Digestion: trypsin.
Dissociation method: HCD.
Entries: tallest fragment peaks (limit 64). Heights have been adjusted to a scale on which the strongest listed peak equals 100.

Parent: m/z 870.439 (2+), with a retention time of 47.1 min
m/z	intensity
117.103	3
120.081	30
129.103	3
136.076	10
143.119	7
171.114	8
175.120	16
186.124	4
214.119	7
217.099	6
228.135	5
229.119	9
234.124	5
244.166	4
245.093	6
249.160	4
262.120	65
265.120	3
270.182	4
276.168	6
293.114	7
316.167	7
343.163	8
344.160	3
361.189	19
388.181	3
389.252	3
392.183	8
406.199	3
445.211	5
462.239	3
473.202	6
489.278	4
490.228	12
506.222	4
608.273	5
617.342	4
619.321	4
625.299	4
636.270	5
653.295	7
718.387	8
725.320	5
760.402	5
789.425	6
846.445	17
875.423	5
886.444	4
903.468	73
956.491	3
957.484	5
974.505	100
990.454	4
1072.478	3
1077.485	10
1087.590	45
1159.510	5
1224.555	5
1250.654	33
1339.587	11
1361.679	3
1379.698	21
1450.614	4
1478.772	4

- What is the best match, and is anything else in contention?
  1. FNVEYIAGGATQNSIR - confident, 99%

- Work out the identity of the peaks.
  y10 974.51, y9 903.47, b2 262.12, y11 1087.59, y12 1250.65, imm F 120.08, y13 1379.70, b3 361.19, y8 846.45, y1 175.12, b4 490.23, imm Y 136.08, int(VE) 229.12, int(NVE) 343.16, y6 718.39, int(VEY) 392.18, int(NV) 214.12, int(EY) 293.11, b5 653.30, y7 789.43, b2-NH3 245.09, b4-NH3 473.20, b5-NH3 636.27, y10-NH3 957.48, a2 234.12, y14 1478.77, int(NV-CO) 186.12, a5 625.30, y5 617.34, y4 489.28, y9-NH3 886.44, a4 462.24, int(EYI) 406.20, b3-NH3 344.16, int(EY-CO) 265.12, y10-H2O 956.49, y13-H2O 1361.68
Looks chimeric with: GLVQDFSDDQQDITR, 2+, precursor 868.91. Ions: b2 171.11, b3 270.18, y2 276.17, y3 389.25, y6 760.40, y7 875.42, y8 990.45, y9 1077.49, y10 1224.56, y11 1339.59